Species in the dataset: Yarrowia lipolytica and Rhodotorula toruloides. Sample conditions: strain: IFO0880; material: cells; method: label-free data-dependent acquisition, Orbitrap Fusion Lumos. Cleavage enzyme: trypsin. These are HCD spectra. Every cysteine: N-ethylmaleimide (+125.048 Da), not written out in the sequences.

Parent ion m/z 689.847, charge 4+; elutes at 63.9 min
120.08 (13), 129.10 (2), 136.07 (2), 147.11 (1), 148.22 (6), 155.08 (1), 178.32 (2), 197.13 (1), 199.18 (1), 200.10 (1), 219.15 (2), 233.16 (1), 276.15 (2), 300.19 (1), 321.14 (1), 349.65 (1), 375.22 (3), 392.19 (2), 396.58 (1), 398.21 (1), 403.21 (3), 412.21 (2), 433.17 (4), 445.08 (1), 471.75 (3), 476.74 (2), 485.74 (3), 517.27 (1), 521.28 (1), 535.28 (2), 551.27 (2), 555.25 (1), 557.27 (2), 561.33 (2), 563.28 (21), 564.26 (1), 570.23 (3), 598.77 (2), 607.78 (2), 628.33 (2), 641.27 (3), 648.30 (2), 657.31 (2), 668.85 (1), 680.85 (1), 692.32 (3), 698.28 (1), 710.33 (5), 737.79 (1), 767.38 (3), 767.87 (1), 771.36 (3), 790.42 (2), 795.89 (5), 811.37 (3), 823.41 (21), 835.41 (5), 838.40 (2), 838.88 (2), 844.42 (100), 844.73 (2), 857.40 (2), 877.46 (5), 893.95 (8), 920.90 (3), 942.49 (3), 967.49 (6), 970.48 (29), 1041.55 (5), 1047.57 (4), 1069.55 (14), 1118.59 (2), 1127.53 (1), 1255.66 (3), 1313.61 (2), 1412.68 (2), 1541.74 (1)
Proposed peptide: MRGYTTLFVPGYDHAGISTQSVVEK
Estimated confidence: 99%
Mods: none; Calculated monoisotopic mass: 2755.3640 Da; Explained intensity: 81%; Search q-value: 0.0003; Neutral mass: 2755.359 Da; Order not fixed by the main ion series: M1-T6, Y12-D13, G16-I17, S18-Q20, S21-V22
Fragment matches: 147.11 is y(1)+, 276.15 is y(2)+, 375.22 is y(3)+, 561.33 is y(5)+, 877.46 is y(8)+, 1047.57 is y(10)+, 1118.59 is y(11)+, 1255.66 is y(12)+, 628.33 is y(12)++, 767.38 is y(14)++, 795.89 is y(15)++, 844.42 is y(16)++, 563.28 is y(16)+++, 893.95 is y(17)++, 967.49 is y(18)++, 710.33 is b(6)+, 823.41 is b(7)+, 412.21 is b(7)++, 970.48 is b(8)+, 485.74 is b(8)++, 1069.55 is b(9)+, 535.28 is b(9)++, 129.10 is y(1)-H2O+, 835.41 is y(16)-H2O++, 692.32 is b(6)-H2O+, 403.21 is b(7)-H2O++, 476.74 is b(8)-H2O++, 811.37 is b(14)-NH3++, 942.49 is a(8)+, 1041.55 is a(9)+, 155.08 is internal-PG, 197.13 is internal-VP, 433.17 is internal-PGYD, 570.23 is internal-PGYDH, 641.27 is internal-PGYDHA, 120.08 is immonium F, 136.07 is immonium Y